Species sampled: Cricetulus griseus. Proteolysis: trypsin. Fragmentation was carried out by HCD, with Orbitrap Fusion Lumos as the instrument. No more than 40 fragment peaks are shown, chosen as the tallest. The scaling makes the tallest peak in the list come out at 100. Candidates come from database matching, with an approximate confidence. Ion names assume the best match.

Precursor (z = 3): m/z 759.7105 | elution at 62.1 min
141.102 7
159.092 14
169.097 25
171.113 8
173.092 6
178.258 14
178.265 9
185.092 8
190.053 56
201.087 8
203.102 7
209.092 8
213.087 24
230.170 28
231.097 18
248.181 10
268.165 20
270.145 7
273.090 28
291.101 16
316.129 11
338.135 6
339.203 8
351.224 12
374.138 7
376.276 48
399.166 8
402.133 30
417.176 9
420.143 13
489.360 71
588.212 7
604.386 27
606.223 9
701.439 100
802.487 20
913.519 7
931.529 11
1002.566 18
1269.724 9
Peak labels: {"y1 +K[TMT6plex]": 376.276, "y2 +I": 489.360, "y3 +D": 604.386, "y4 +P": 701.439, "y4^2": 351.224, "y5 +T": 802.487, "y6 +E": 931.529, "y7 +A": 1002.566, "y10 +PAV": 1269.724, "b1 +[Acetyl]-M[Oxidation]": 190.053, "b2 +T": 291.101, "b3 +E": 420.143, "b4 +W": 606.223, "y6-18": 913.519, "b2-18": 273.090, "b3-18": 402.133, "b4-18": 588.212, "internal-PA-28": 141.102, "internal-PA": 169.097, "internal-AV": 171.113, "internal-TA": 173.092, "internal-PD-28": 185.092, "internal-AE": 201.087, "internal-TE-28": 203.102, "internal-PD": 213.087, "internal-TE": 231.097, "internal-PAV": 268.165, "internal-ATP": 270.145, "internal-EW": 316.129, "internal-PAVA": 339.203, "internal-TEW-18": 399.166, "internal-TEW": 417.176, "Imm-W": 159.092, "cleaved tag": 230.170}
Top hit: [Acetyl]-M[Oxidation]TEWETATPAVAETPDIK[TMT6plex] (confidence 99%)
PTMs: acetylation on the N-terminus, oxidation on M1 and a TMT 6/10/11-plex tag on K18 | Formula: C97[13C]4H158N21[15N]O35S | Calculated mass: 2276.1085 Da | Precursor error: +0.5 ppm | Matched intensity: 93% | Bonds covered: 12 of 17 | Protein: Small ribosomal subunit protein uS7 (Rps5, A0A061HTF9) | Protein positions: 1-18 | Precursor neutral mass: 2276.110 Da | Order not fixed by the main ion series: E5-T8, P9-V11